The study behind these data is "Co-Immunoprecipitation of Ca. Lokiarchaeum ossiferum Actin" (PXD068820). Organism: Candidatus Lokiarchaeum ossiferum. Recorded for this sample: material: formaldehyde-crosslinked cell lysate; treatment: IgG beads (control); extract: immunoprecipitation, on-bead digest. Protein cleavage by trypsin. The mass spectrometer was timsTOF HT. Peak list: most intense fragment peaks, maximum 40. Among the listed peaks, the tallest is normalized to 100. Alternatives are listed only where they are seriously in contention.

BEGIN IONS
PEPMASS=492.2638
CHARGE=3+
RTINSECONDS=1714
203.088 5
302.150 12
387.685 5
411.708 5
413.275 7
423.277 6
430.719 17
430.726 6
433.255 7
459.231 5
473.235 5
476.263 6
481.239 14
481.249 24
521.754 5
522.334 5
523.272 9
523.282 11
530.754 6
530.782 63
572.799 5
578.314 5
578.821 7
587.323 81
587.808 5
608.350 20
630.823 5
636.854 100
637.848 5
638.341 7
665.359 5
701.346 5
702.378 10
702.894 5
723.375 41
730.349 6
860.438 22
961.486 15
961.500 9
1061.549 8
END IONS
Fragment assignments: y5 at 608.350, y6 +D at 723.375, y7 +H at 860.438, y7++ at 430.719, y8 +T at 961.486, y8++ at 481.249, y9++ +V at 530.782, y10++ +I at 587.323, y11++ +V at 636.854, y12++ +M at 702.378, b2 +AM at 203.088, b3 +V at 302.150, y3-NH3 at 433.255, y10-H2O++ at 578.314, int VIVT at 413.275, y10-H2O++ 13C at 578.821
Interpretation: AMVIVTHDSAFRK
Probability correct: 99%
PTMs: none; Precursor mass error: -4.5 ppm; Share of listed intensity explained: 74%; Bond coverage: 8 of 12; Protein's organism: Candidatus Lokiarchaeum; Measured neutral mass: 1473.770 Da; Order taken from the database: S9-K13